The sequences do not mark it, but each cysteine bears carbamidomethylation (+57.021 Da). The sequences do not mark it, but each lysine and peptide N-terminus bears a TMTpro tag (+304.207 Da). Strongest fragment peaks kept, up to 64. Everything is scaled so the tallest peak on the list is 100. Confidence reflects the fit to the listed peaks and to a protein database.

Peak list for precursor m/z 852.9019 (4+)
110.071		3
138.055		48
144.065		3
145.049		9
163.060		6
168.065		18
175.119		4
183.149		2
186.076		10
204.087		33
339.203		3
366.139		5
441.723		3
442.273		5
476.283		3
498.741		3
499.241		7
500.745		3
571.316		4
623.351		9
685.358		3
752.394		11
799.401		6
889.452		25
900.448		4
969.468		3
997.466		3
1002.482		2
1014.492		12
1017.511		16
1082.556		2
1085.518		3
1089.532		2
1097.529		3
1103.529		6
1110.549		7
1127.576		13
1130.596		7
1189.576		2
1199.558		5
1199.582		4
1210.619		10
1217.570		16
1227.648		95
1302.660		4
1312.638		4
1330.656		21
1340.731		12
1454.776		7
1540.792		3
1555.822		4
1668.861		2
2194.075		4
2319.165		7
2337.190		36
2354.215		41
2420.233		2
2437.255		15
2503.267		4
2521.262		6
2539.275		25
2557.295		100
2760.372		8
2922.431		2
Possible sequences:
1) HEN[+1054.3700]NTNLPIQHEFSLTR - 90%
Chemical formula: C136[13C]7H227N31[15N]2O62 | Monoisotopic mass: 3407.5800 Da | Mass error: -0.4 ppm | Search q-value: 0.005 | From protein: Thy-1 membrane glycoprotein (Thy1, P01830) | Observed mass: 3407.578 Da
Peak identities:
110.071,immonium H
138.055,ox HexNAc fragment
144.065,ox HexNAc fragment
168.065,ox HexNAc-2H2O
175.119,y1+
186.076,ox HexNAc-H2O
204.087,ox HexNAc
339.203,internal PIQ
366.139,ox HexHexNAc
441.723,b5-H2O++
442.273,b1+
476.283,y4+
498.741,b6-H2O++
499.241,b6-NH3++
500.745,y8-NH3++
571.316,b2+
623.351,y5+
685.358,b3+
752.394,y6+
799.401,b4+
889.452,y7+
900.448,b5+
997.466,b6-NH3+
1014.492,b6+
1017.511,y8+
1110.549,b7-NH3+
1127.576,b7+
1130.596,y9+
1210.619,y10-NH3+
1227.648,y10+
1340.731,y11+
1454.776,y12+
1555.822,y13+
2354.215,Y0+
2557.295,Y1+
2760.372,Y2+
2922.431,Y3+

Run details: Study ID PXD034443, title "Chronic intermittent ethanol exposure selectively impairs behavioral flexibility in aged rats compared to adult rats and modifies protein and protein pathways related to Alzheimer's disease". Sampled organism(s): Rattus norvegicus. Proteolytic enzyme: trypsin. Instrument of acquisition: Q Exactive HF.